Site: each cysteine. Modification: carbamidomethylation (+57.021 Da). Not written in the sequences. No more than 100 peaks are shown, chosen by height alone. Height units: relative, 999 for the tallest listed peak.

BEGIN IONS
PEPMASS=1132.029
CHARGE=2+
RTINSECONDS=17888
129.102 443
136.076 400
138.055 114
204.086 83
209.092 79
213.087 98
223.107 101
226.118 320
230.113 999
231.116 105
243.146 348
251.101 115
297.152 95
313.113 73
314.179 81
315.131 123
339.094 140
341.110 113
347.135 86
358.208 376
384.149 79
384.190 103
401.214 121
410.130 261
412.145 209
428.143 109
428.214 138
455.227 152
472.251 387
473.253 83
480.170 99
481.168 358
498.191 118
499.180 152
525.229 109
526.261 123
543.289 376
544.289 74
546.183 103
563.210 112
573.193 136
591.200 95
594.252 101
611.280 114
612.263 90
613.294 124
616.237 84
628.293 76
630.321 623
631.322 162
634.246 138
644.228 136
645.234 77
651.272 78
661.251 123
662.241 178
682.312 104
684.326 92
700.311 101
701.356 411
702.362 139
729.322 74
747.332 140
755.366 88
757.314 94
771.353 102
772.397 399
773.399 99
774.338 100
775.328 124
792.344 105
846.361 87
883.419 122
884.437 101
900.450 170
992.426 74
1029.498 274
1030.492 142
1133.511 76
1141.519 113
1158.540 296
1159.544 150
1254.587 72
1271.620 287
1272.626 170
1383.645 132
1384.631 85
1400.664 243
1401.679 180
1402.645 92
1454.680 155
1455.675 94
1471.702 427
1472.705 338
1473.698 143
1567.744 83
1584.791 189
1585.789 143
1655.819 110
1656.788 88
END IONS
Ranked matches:
1. YSNDGAALAELEEQAASANKPN [99%]
PTMs: none
Molecular formula: C94H147N27O38
Calculated mass: 2262.0400 Da
Taxon: Homo sapiens
Order not shown by the fragments: Y1-S2, N3-D4, G5-A6, P21-N22
Fragment annotation: 230.113 y2, 358.208 y3, 472.251 y4, 543.289 y5, 630.321 y6, 701.356 y7, 772.397 y8, 900.450 y9, 1029.498 y10, 1158.540 y11, 1271.620 y12, 1400.664 y13, 1471.702 y14, 1584.791 y15, 1655.819 y16, 251.101 b2, 480.170 b4, 792.344 b8, 992.426 b10, 213.087 y2-NH3, 455.227 y4-NH3, 526.261 y5-NH3, 613.294 y6-NH3, 684.326 y7-NH3, 755.366 y8-NH3, 883.419 y9-NH3, 1141.519 y11-NH3, 1254.587 y12-NH3, 1383.645 y13-NH3, 1454.680 y14-NH3, 1567.744 y15-NH3, 347.135 b3-H2O, 591.200 b6-NH3, 661.251 b7-H2O, 662.241 b7-NH3, 774.338 b8-H2O, 775.328 b8-NH3, 846.361 b9-NH3, 223.107 a2, 243.146 int. NK, 314.179 int. ANK, 315.131 int. DGAA, 401.214 int. SANK, 136.076 imm(Y), 231.116 y2 isotope, 473.253 y4 isotope, 544.289 y5 isotope, 631.322 y6 isotope, 702.362 y7 isotope, 773.399 y8 isotope, 1159.544 y11 isotope, 1272.626 y12 isotope, 1401.679 y13 isotope, 1455.675 y14-NH3 isotope, 1472.705 y14 isotope, 1473.698 y14 2nd isotope, 1585.789 y15 isotope

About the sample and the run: Sample: Homo sapiens. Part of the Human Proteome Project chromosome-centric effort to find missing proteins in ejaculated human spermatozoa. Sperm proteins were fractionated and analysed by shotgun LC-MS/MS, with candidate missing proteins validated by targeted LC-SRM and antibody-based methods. The sample: material: ejaculated spermatozoa. Fragmentation mode: HCD.